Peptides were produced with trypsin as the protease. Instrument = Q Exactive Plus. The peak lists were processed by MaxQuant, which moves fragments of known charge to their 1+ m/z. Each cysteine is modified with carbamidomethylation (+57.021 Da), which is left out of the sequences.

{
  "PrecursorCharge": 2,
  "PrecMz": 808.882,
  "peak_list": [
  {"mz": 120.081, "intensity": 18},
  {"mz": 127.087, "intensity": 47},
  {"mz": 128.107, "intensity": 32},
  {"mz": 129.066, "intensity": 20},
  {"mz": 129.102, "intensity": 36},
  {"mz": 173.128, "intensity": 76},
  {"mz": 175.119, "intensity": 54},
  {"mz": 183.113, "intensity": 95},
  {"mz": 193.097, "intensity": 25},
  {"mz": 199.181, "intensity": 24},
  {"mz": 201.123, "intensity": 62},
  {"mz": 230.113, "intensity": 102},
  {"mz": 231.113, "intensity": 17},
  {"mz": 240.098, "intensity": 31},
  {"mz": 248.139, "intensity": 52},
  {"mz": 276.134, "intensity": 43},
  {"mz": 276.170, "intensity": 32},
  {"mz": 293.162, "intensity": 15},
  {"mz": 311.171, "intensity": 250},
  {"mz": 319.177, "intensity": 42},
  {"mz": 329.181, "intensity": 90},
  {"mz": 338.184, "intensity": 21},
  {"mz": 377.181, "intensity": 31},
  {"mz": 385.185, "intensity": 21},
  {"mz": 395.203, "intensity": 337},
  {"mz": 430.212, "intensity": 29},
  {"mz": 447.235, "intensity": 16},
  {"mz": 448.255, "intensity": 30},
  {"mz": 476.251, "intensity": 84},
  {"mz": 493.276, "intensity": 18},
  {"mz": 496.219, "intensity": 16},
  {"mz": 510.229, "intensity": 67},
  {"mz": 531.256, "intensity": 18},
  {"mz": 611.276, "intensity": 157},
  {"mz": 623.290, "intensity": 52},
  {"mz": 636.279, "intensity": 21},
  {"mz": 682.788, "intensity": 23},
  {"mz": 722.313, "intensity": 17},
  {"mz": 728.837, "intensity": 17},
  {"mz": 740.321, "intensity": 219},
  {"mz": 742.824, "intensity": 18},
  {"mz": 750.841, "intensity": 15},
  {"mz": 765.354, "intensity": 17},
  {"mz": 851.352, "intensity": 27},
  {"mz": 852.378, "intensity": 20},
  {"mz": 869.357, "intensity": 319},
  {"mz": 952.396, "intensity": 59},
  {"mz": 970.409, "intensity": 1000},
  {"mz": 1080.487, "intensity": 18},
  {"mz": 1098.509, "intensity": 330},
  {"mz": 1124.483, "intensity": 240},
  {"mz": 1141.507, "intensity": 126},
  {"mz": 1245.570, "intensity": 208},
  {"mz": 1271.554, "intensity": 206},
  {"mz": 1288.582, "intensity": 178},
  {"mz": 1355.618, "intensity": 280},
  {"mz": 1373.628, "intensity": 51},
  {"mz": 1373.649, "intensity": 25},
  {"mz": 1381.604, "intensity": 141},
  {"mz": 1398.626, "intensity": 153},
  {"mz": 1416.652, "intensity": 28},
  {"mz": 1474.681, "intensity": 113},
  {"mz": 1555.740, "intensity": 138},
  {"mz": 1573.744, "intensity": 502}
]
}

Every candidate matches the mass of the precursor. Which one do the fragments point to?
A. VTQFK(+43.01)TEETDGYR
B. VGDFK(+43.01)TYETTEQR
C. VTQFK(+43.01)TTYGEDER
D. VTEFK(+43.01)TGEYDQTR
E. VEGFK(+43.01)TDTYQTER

It's A: VTQFK(+43.01)TEETDGYR.

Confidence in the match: 0.90
Fragment ions: y1 175.119, y2 338.184, y3 395.203, y4 510.229, y5 611.276, y6 740.321, y7 869.357, y8 970.409, y9 1141.507, y10 1288.582, y11 1416.652, b2 201.123, b3 329.181, b4 476.251, y6-H2O 722.313, y7-H2O 851.352, y8-H2O 952.396, y9-NH3 1124.483, y10-NH3 1271.554, y10-NH3^2 636.279, y11-H2O 1398.626, y12-NH3^2 750.841, b2-H2O 183.113, b3-H2O 311.171, b7-H2O^2 430.212, a2 173.128, a4 448.255, int. TQ 230.113, int. QF-CO 248.139, int. QF 276.134, int. FK(+43.01) 319.177, int. TQF 377.181, int. QFK(+43.01) 447.235, F immonium 120.081